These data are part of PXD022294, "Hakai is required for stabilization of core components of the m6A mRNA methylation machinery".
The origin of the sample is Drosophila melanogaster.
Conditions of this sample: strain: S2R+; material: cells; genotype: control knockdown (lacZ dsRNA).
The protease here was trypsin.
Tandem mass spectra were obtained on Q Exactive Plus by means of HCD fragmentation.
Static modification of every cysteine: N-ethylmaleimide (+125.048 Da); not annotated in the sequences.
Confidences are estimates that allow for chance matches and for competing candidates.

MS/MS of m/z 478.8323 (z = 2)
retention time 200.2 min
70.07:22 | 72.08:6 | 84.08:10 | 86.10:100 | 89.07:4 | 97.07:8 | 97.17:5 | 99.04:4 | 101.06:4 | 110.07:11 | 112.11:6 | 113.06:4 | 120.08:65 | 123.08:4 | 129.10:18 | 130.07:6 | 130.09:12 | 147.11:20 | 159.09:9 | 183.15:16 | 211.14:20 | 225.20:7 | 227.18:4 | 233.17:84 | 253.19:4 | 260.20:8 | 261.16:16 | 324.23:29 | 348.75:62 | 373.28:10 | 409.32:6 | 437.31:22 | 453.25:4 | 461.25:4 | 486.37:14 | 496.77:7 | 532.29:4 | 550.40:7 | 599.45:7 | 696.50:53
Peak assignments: 147.11 y1 +K, 260.20 y2 +L, 373.28 y3 +I, 486.37 y4 +I, 599.45 y5 +I, 696.50 y6 +P, 348.75 y6^2, 261.16 b2 +LF, 129.10 y1-18, 130.09 y1-17, 233.17 a2, 183.15 int. PI-28, 211.14 int. PI, 227.18 int. II, 324.23 int. PII, 437.31 int. PIII, 550.40 int. PIIIL, 70.07 imm. P, 84.08 imm. K-17, 86.10 imm. L/I, 120.08 imm. F
Proposed sequence: LFPIIILK
Reliability: secure, 99%
Modifications: none; Chemical formula: C50H85N9O9; Calculated monoisotopic mass: 955.6470 Da; Mass error: +3.2 ppm